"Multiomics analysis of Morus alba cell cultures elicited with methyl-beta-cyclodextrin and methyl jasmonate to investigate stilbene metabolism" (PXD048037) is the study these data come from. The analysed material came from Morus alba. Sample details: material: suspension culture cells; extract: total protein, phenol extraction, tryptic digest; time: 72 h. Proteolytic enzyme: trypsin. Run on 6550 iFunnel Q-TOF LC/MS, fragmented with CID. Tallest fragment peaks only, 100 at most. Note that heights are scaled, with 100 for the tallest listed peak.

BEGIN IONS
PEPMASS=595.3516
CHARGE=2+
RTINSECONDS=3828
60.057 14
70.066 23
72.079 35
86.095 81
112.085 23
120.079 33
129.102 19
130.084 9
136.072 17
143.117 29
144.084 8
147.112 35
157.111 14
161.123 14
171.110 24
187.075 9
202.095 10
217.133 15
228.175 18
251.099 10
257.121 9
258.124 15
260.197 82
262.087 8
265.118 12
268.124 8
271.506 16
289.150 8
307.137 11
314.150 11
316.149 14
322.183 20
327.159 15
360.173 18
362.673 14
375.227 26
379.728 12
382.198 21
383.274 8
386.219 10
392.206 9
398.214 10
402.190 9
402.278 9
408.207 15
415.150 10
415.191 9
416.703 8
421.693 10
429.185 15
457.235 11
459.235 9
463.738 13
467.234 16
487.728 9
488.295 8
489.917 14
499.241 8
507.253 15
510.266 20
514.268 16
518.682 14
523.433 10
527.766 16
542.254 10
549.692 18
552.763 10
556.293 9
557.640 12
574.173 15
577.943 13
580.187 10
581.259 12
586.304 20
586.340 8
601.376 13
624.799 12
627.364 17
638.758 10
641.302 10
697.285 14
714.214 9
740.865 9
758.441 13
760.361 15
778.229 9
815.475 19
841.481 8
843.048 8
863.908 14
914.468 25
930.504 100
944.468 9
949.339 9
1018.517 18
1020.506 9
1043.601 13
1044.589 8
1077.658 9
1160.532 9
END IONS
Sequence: RFALLVDDLK
Certainty: 95%
PTMs: none | Chemical formula: C55H92N14O15 | Monoisotopic mass: 1188.6867 Da | Precursor error: +1.7 ppm | Bond coverage: 5 of 9 | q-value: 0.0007 | Protein: Glutaredoxin-dependent peroxiredoxin (L484_001936, W9SEV0) | Residues whose order the peaks leave open: R1-L4, V6-D7
Peak assignments: 930.504 [b8]; 260.197 [y2]; 86.095 [immonium L/I]; 72.079 [immonium V]; 147.112 [y1]; 120.079 [immonium F]; 375.227 [y3]; 129.102 [y1-H2O]; 815.475 [b7]; 1043.601 [b9]; 601.376 [b5]; 457.235 [b8-NH3^2]; 130.084 [y1-NH3]; 488.295 [b4]; 586.340 [prec-H2O^2]